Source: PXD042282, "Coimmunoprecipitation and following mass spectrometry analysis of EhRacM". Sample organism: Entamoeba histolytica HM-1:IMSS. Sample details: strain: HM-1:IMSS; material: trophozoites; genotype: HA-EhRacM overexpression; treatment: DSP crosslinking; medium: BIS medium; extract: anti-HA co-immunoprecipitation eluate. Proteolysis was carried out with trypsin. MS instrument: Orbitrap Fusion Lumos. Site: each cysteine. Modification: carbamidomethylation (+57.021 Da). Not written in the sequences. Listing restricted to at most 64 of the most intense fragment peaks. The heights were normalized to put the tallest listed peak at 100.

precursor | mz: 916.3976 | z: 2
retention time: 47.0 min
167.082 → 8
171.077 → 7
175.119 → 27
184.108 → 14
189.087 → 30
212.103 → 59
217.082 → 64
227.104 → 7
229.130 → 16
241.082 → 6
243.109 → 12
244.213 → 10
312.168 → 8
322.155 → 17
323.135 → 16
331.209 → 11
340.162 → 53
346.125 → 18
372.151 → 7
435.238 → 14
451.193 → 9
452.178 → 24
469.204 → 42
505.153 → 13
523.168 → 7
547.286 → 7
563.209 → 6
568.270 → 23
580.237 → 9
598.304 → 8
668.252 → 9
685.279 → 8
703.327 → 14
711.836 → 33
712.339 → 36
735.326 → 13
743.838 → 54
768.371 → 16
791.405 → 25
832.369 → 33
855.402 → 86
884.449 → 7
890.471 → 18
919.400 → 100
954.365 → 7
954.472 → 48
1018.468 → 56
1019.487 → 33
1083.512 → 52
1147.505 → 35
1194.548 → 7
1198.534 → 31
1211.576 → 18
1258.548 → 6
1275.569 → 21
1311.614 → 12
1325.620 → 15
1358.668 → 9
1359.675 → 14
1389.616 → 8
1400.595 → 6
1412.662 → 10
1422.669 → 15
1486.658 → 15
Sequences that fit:
1. SEEPNQEVSSM[Oxidation]YLM[Oxidation]R	0.99
PTMs: oxidation on M11 and oxidation on M14
Bonds covered: 12 of 14
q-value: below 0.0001
Source protein: Uncharacterized protein (EHI_194850, C4M400)
Order not shown by the fragments: S1-E2, S10-M11
Assigned peaks: 919.40 is y7; 855.40 is y7-CH4SO; 217.08 is b2; 1018.47 is y8; 743.84 is y12++; 340.16 is int(PNQ); 1083.51 is y9-CH4SO; 954.47 is y8-CH4SO; 469.20 is int(EPNQ); 712.34 is y12-CH4SO++ M+1; 1147.51 is y9; 832.37 is y6; 711.84 is y12-CH4SO++; 189.09 is a2; 175.12 is y1; 568.27 is int(PNQEV); 1275.57 is y10; 1211.58 is y10-CH4SO; 346.13 is b3; 322.16 is y2; 768.37 is y6-CH4SO; 1325.62 is y11-CH4SO; 1422.67 is y12-CH4SO; 1486.66 is y12; 435.24 is y3; 735.33 is y12-NH3++; 668.25 is b6-NH3; 598.30 is y4; 685.28 is b6; 1389.62 is y11; 372.15 is int(NQE); 1258.55 is y10-NH3